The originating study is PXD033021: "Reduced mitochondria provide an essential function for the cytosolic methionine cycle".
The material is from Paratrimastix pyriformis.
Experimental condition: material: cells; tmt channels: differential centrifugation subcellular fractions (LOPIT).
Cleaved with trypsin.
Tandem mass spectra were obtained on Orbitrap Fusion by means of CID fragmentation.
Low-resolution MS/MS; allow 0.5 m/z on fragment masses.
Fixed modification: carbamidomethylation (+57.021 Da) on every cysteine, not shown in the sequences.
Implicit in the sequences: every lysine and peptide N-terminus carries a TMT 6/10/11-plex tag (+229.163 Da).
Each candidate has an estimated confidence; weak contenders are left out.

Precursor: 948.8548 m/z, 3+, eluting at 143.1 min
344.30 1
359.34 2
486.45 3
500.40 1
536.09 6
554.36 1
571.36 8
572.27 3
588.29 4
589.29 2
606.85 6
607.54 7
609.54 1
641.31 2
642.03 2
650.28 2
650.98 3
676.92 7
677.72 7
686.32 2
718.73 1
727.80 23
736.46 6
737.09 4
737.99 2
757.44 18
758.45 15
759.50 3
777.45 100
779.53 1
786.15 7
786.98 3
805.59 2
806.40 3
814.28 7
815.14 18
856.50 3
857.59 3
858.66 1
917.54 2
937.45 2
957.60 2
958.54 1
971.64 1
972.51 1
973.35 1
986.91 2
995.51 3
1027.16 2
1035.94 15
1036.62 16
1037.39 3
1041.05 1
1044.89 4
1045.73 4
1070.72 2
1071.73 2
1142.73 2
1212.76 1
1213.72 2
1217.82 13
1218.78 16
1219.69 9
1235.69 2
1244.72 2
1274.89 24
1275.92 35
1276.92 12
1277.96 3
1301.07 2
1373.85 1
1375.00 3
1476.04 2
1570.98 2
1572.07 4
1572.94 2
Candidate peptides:
1. NPFPSAGAVAASATVGPYTVPSTILAR, probability 90%
Modified residues: only the fixed ones
Monoisotopic mass: 2843.5384 Da
Mass error: +1.5 ppm
Share of listed intensity explained: 27%
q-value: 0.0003
Neutral mass: 2843.543 Da
Residues the ladder does not order: N1-F3, P4-V9, A10-T14, P17-T19, P21-R27
Ions assigned:
757.44	y7
856.50	y8
1217.82	y11
1274.89	y12
1373.85	y13
588.29	b3
1070.72	b9
736.46	b14++
1570.98	b15
786.15	b15++
1044.89	b20++
676.92	b13-H2O++
727.80	b14-H2O++
805.59	b16-H2O++
1035.94	b20-H2O++
1071.73	b9 iso1